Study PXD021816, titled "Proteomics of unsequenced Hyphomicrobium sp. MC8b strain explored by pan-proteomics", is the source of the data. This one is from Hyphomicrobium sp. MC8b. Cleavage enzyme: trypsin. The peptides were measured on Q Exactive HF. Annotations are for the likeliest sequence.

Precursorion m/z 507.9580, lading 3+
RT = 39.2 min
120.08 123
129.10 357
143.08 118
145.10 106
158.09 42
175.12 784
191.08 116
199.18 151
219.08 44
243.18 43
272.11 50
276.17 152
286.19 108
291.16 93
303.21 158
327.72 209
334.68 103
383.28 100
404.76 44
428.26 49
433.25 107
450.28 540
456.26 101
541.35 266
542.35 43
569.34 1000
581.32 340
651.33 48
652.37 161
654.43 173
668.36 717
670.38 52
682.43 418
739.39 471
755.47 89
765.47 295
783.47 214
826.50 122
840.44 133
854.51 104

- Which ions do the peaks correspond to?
  y1 +R	175.12
y2 +K	303.21
y3 +F	450.28
y4 +M	581.32
y4++	291.16
y5 +S	668.36
y5++	334.68
y6 +A	739.39
y7 +T	840.44
b3 +IIR	383.28
b5 +GE	569.34
b6 +L	682.43
b7 +T	783.47
b8 +A	854.51
y1-NH3	158.09
y2-NH3	286.19
y3-NH3	433.25
y5-NH3	651.33
b5-H2O++	276.17
b7-H2O	765.47
a2	199.18
a5	541.35
a6	654.43
a7	755.47
int(SM-CO)	191.08
int(SM)	219.08
int(IRGE)	456.26
immonium F	120.08

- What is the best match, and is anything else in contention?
  IIRGELTASMFKR 99%